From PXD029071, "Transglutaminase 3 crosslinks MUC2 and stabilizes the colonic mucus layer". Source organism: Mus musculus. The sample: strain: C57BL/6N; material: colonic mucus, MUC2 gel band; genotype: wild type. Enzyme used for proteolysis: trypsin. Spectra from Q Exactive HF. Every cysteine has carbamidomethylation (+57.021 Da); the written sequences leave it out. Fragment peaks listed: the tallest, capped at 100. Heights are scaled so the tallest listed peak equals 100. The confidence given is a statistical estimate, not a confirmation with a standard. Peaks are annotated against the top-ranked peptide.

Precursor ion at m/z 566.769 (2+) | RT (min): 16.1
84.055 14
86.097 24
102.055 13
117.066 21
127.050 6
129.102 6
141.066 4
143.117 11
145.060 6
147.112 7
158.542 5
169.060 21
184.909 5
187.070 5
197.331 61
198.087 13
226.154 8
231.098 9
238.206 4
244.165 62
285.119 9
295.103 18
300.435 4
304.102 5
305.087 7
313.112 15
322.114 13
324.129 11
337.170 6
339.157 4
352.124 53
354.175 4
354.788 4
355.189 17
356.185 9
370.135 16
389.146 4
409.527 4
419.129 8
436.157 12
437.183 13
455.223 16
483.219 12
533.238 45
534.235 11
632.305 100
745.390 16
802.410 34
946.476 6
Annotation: 147.11 y1+, 244.17 y2+, 533.24 y4+, 632.31 y5+, 745.39 y6+, 802.41 y7+, 187.07 b2+, 129.10 y1-H2O+, 226.15 y2-H2O+, 169.06 b2-H2O+, 313.11 b4-H2O+, 370.14 b5-H2O+, 483.22 b6-H2O+, 102.06 a1+, 117.07 int GS-CO, 127.05 int GS-H2O, 145.06 int GS, 389.15 int VCQ[Deamidated], 86.10 L/I immonium
Suggested sequence: EGGSGIVCQ[Deamidated]PK
Reliability: confident
Not ruled out: n/a
Mods: deamidation on Q9
Formula: C46H77N13O18S
Theoretical neutral mass: 1131.5230 Da
Share of listed intensity explained: 54%
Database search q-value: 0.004
Observed mass: 1131.523 Da